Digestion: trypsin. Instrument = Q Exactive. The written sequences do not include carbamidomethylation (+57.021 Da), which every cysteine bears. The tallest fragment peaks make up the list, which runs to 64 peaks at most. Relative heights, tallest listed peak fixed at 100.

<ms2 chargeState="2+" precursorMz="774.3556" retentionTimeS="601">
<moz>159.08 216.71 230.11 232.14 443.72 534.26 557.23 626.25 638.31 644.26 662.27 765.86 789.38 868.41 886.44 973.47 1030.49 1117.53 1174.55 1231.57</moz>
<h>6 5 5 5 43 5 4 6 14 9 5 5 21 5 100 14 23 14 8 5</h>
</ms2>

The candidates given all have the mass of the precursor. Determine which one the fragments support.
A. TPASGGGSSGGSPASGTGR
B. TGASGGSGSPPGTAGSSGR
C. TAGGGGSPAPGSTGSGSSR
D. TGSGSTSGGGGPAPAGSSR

TGASGGSGSPPGTAGSSGR, choice B. Compare the matched b and y ions: 2 for A, 13 for B, 1 for C and 1 for D.

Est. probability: 0.99
Peak identities: 159.08 (b2) | 230.11 (b3) | 232.14 (y2) | 443.72 (y10++) | 534.26 (y6) | 557.23 (b8-H2O) | 644.26 (b9-H2O) | 662.27 (b9) | 789.38 (y9) | 868.41 (y10-H2O) | 886.44 (y10) | 973.47 (y11) | 1030.49 (y12) | 1117.53 (y13) | 1174.55 (y14) | 1231.57 (y15)